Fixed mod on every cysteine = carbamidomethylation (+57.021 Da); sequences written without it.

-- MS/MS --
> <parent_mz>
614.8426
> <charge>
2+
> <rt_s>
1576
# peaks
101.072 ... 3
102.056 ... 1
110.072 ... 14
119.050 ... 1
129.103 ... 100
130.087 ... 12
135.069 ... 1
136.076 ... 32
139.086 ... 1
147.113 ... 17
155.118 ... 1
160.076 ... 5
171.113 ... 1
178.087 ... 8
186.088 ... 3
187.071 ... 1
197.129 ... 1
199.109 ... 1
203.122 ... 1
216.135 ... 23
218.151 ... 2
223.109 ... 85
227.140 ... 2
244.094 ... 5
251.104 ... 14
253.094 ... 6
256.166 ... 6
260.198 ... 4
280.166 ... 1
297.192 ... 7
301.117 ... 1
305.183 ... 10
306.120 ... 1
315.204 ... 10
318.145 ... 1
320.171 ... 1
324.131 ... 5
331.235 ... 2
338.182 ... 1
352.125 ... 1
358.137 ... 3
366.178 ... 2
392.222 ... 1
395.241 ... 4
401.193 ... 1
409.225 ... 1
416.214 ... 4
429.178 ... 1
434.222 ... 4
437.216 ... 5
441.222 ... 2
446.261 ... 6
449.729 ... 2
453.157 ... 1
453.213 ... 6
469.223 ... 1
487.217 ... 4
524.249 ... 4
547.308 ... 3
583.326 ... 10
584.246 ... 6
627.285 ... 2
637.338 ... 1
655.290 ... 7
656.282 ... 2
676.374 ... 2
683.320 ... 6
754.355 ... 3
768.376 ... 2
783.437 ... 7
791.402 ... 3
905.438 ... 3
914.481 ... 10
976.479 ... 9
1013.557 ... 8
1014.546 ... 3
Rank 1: SKVMSLHDAIK
Match probability: 99%
Close rivals: n/a
Molecular formula: C53H93N15O16S
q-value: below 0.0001
Order not fixed by the main ion series: S1-K2, S5-L6
Assigned peaks:
110.072,H immonium
129.103,y1-H2O
130.087,y1-NH3
147.113,y1
199.109,b2-NH3
216.135,b2
260.198,y2
297.192,b3-H2O
315.204,b3
320.171,int SLH-H2O
324.131,int HDA
331.235,y3
338.182,int SLH
366.178,int LHD
392.222,y7++
437.216,int LHDA
446.261,y4
449.729,b8++
453.213,int SLHD
469.223,int MSLH
583.326,y5
783.437,y7
914.481,y8
1013.557,y9

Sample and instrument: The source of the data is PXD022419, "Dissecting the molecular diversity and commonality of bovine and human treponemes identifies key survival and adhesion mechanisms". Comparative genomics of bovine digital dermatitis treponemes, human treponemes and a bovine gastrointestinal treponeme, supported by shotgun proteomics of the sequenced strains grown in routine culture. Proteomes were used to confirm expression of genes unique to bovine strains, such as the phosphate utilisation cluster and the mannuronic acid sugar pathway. Experimental condition: material: cell pellet. Proteins were proteolysed with trypsin. The mass spectrometer was Q Exactive.